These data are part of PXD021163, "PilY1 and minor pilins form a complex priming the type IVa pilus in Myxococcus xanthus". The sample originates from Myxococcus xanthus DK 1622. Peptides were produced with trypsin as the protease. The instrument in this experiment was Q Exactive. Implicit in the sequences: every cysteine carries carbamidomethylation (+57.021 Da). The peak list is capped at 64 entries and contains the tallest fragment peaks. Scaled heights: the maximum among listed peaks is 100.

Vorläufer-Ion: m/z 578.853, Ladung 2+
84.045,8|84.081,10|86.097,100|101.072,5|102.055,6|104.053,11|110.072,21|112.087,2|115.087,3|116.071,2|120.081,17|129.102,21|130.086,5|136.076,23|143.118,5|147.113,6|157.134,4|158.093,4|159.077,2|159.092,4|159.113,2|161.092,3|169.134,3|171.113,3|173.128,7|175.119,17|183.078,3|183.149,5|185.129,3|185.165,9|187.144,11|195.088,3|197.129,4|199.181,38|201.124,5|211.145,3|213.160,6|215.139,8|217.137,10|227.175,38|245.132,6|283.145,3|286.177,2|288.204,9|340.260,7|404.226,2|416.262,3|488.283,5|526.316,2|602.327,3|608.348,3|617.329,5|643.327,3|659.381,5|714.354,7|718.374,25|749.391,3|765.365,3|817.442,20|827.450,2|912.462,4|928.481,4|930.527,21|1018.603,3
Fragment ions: 175.119 (y1), 288.204 (y2), 488.283 (y4), 617.329 (y5), 718.374 (y6), 817.442 (y7), 930.527 (y8), 227.175 (b2), 340.260 (b3), 158.093 (y1-NH3), 199.181 (a2), 173.128 (int. VT-CO), 185.165 (int. LV-CO), 201.124 (int. VT), 213.160 (int. LV), 84.045 (imm(E-H2O)), 86.097 (imm(L/I)), 102.055 (imm(E)), 112.087 (imm(R-NH3))
Ranking:
1. LLLVTEAEIR (prob. 99%)
Mods: none; Formula: C52H93N13O16; Theoretical neutral mass: 1155.6863 Da; Intensity explained: 56%; Cleavages seen: 7 of 9; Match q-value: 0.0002; Protein match: Amidinotransferase family protein (MXAN_6903, Q1CX56); Protein's organism: Myxococcus xanthus; Measured neutral mass: 1155.691 Da; Order taken from the database: A7-E8
Apparently also in the isolation window: MLYFADAGLR, charge 2, m/z 578.80; its peaks: 245.132 (b2), 416.262 (y4), 602.327 (y6), 749.391 (y7), 912.462 (y8)